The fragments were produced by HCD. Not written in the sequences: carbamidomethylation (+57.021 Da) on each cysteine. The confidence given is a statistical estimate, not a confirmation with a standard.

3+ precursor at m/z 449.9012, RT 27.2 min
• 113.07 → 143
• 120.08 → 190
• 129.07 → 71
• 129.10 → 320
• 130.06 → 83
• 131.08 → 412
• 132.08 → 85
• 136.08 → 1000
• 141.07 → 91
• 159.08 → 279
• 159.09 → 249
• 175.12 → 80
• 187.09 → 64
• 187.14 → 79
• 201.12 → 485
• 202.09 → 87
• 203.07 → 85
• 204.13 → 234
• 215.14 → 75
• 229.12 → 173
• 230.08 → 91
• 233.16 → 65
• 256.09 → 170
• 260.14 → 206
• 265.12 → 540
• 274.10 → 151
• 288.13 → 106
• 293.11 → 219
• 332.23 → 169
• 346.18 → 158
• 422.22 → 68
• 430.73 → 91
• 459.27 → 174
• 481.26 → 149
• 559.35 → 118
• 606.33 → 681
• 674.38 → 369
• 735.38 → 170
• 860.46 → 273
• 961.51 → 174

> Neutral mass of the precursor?
1346.682 Da, where the mass equals 3 times (m/z − 1.00728).

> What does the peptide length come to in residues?
Number of residues: 12.

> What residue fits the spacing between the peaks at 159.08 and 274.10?
The distance between the peaks is 115.02, which fits the residue mass of aspartate (D), 115.03.

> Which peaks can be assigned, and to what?
y2 (204.13) | y3 (332.23) | y5 (559.35) | y6 (674.38) | y7 (860.46) | y7^2 (430.73) | y8 (961.51) | y8^2 (481.26) | b2 (159.08) | b3 (274.10) | y1-18 (129.10) | y7-17^2 (422.22) | b2-18 (141.07) | b3-18 (256.09) | a2 (131.08) | imm W (159.09)

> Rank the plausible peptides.
ASDLTWDNLKGK
Probability correct: 0.99

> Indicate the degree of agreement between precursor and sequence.
The deviation from the calculated m/z of 449.9016 is -0.9 ppm.

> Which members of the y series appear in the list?
y2, y3, y5, y6, y7 and y8.

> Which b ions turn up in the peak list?
b2 and b3.

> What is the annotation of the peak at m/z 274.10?
The identity of the m/z 274.10 peak is b3: the first 3 residues (ASD), charge 1+.